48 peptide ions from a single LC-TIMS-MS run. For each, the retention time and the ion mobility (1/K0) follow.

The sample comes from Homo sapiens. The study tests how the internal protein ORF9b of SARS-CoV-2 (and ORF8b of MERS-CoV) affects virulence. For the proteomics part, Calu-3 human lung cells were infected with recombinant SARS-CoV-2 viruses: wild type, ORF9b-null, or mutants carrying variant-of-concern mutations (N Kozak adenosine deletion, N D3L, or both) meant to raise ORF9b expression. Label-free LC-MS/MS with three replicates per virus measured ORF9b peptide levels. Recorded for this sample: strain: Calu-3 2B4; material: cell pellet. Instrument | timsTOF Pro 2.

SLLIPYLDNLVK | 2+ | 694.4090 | 52.2 min | 1.004
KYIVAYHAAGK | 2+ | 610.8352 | 12.1 min | 0.908
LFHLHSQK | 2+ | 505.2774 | 10.2 min | 0.864
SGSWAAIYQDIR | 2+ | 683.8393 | 40.6 min | 0.983
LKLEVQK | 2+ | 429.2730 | 15.0 min | 0.771
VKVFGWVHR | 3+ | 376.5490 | 24.0 min | 0.719
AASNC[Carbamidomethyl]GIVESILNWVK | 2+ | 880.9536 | 53.8 min | 1.103
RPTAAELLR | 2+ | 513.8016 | 18.4 min | 0.857
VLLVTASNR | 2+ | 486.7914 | 22.7 min | 0.856
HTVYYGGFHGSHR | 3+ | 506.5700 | 10.2 min | 0.810
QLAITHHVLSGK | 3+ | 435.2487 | 17.2 min | 0.776
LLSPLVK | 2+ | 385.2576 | 28.7 min | 0.771
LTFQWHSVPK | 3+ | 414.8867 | 30.6 min | 0.742
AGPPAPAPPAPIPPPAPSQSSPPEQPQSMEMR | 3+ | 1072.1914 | 38.7 min | 1.100
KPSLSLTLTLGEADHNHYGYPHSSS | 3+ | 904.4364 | 34.2 min | 1.071
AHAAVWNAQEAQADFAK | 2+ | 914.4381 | 28.5 min | 1.117
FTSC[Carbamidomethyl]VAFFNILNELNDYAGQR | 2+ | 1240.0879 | 56.2 min | 1.292
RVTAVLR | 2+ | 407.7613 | 10.4 min | 0.784
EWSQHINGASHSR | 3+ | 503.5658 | 10.7 min | 0.784
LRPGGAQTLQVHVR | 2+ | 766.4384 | 18.8 min | 1.018
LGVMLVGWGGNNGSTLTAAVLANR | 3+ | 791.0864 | 51.3 min | 1.058
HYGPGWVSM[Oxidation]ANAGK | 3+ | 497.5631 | 20.1 min | 0.822
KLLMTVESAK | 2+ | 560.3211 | 20.1 min | 0.884
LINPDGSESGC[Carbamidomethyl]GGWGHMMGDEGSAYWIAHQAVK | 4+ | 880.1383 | 41.7 min | 1.056
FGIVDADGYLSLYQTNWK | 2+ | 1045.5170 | 51.2 min | 1.205
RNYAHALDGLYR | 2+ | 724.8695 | 23.6 min | 0.993
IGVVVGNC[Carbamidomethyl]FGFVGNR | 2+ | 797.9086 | 42.3 min | 1.055
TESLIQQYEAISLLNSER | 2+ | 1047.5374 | 48.2 min | 1.195
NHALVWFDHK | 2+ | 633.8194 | 24.1 min | 0.946
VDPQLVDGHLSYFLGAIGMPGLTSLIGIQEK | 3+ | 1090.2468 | 57.4 min | 1.104
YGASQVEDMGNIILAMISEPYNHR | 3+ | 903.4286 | 55.7 min | 1.100
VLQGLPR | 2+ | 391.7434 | 21.3 min | 0.757
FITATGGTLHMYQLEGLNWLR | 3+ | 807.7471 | 49.4 min | 1.065
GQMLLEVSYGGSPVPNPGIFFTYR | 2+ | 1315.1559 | 53.7 min | 1.353
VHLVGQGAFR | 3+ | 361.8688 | 20.5 min | 0.724
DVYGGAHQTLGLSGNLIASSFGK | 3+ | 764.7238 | 44.2 min | 1.056
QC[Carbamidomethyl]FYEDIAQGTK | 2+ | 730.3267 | 30.7 min | 1.004
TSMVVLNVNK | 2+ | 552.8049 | 28.8 min | 0.877
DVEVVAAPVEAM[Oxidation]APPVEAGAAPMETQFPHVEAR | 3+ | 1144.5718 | 53.6 min | 1.103
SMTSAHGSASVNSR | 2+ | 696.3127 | 8.5 min | 0.958
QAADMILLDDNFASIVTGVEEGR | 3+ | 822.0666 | 55.1 min | 1.051
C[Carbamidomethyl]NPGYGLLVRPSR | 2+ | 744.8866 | 27.1 min | 1.024
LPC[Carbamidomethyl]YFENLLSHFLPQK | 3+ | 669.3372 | 53.8 min | 0.919
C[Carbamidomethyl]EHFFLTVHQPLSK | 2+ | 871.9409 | 31.2 min | 1.124
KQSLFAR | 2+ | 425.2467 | 10.8 min | 0.774
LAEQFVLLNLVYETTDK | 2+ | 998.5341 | 54.4 min | 1.188
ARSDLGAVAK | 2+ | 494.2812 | 28.9 min | 0.841
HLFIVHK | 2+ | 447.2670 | 13.4 min | 0.794